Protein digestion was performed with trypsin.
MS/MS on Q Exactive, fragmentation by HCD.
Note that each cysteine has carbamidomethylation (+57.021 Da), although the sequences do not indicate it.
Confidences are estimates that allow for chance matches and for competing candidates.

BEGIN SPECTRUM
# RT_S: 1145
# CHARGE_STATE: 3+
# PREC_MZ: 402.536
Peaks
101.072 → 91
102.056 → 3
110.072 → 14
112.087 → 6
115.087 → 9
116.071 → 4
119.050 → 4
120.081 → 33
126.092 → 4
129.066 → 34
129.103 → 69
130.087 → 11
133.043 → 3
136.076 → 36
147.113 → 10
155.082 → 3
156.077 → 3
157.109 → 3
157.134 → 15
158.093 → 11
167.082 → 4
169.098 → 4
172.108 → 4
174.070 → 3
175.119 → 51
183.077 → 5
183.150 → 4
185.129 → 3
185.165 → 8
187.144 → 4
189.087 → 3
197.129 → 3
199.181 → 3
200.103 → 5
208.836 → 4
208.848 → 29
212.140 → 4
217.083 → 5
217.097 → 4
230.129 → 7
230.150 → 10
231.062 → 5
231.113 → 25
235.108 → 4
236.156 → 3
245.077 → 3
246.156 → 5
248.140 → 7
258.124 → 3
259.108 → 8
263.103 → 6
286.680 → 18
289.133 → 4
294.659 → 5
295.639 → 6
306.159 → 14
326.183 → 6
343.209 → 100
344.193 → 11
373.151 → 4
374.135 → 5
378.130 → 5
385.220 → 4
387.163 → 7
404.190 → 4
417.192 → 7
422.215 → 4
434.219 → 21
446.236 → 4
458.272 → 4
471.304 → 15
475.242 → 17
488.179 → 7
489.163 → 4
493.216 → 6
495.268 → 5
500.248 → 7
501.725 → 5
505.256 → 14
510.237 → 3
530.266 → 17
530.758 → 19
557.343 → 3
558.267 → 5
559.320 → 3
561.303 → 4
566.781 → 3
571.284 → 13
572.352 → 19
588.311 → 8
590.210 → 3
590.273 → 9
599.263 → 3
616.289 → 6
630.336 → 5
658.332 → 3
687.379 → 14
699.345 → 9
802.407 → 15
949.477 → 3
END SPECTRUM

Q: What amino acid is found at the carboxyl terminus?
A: Arginine (R)

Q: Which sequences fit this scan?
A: QQFDADLAAAR
Posterior probability: 95%
Lower-ranked matches: nothing close

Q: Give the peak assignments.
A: 175.12 [y1]; 246.16 [y2]; 687.38 [y7]; 344.19 [y7++]; 802.41 [y8]; 949.48 [y9]; 475.24 [y9++]; 404.19 [b3]; 157.11 [y1-H2O]; 158.09 [y1-NH3]; 530.27 [y10-H2O++]; 530.76 [y10-NH3++]; 387.16 [b3-NH3]; 101.07 [a1]; 112.09 [immonium R-NH3]; 120.08 [immonium F]

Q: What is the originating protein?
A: peptidylprolyl isomerase (BOX15_Mlig012987g1, A0A267ERF0), residues 751 to 761; the same sequence is also encoded elsewhere (other genes: 5).

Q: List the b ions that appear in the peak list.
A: b3.

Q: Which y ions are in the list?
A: y1, y2, y7, y8 and y9.

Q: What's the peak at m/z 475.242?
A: m/z 475.242 is y9++: the last 9 residues (FDADLAAAR), charge 2+.